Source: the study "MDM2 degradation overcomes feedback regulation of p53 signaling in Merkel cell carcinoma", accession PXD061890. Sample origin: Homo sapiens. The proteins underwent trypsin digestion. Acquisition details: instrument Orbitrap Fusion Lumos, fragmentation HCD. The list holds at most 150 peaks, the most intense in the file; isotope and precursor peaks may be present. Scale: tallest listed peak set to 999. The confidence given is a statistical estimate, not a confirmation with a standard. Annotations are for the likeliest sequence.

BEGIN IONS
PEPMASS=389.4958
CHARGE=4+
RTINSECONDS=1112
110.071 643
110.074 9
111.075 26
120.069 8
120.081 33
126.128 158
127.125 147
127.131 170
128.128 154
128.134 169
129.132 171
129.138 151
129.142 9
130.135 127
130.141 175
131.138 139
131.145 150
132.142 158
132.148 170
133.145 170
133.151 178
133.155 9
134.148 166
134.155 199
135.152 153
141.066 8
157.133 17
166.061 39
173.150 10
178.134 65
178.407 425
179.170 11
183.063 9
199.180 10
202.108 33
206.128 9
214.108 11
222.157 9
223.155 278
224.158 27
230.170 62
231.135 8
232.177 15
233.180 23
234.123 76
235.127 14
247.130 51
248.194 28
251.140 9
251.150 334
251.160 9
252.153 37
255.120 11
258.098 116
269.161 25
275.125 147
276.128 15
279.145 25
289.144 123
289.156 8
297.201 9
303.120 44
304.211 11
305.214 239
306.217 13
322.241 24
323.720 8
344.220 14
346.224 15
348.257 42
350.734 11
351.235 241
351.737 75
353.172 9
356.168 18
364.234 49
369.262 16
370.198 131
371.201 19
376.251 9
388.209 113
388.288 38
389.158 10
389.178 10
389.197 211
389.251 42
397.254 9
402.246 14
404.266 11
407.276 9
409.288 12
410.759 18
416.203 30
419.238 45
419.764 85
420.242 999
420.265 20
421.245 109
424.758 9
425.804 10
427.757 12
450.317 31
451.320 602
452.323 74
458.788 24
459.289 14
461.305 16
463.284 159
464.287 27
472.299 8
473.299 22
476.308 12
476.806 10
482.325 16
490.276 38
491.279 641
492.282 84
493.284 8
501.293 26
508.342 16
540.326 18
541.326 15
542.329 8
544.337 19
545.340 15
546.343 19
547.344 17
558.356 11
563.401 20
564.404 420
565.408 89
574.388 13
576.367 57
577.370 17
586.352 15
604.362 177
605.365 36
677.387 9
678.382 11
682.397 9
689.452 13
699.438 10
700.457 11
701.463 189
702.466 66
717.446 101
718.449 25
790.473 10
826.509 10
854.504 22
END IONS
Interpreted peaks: 420.242 b1, 110.071 H immonium, 491.279 b2, 451.320 y1, 564.404 y2, 251.150 internal-LH, 223.155 internal-LH-CO, 351.235 y3++, 305.214 tag ion, 134.155 reporter, 701.463 y3, 133.151 reporter, 604.362 b3, 130.141 reporter, 129.132 reporter, 127.131 reporter, 132.148 reporter, 133.145 reporter, 128.134 reporter, 134.148 reporter, 463.284 a2, 126.128 reporter, 132.142 reporter, 128.128 reporter, 135.152 reporter, 129.138 reporter, 131.145 reporter, 275.125 internal-HH, 127.125 reporter, 131.138 reporter, 130.135 reporter, 388.209 internal-LHH, 421.245 b1 iso1, 717.446 b4, 565.408 y2 iso1, 419.764 y4++, 492.282 b2 iso1, 351.737 y3++ iso1, 452.323 y1 iso1, 702.466 y3 iso1, 576.367 a3, 247.130 internal-HH-CO, 364.234 internal-LLH, 252.153 internal-LH iso1, 605.365 b3 iso1, 464.287 a2 iso1, 224.158 internal-LH-CO iso1, 501.293 internal-LLHH, 111.075 H immonium iso1, 718.449 b4 iso1, 854.504 b5, 420.265 y4++ iso1, 577.370 a3 iso1, 276.128 internal-HH iso1, 586.352 b3-H2O, 689.452 a4, 306.217 tag ion iso1, 476.308 y5++, 427.757 b5++, 476.806 y5++ iso1, 699.438 b4-H2O, 826.509 a5, 129.142 reporter, 133.155 reporter, 493.284 b2 iso2
Match: (tmtpro)-DALLHHIK(tmtpro)
Confidence in the match: 99%
Close rivals: none in contention
Mods: a TMTpro tag on the N-terminus and a TMTpro tag on K8; Molecular formula: C59[13C]14H121N15[15N]4O17; Theoretical neutral mass: 1553.9539 Da; Precursor error: +0.1 ppm; Bond coverage: 7 of 7; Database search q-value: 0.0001; Protein's organism: Homo sapiens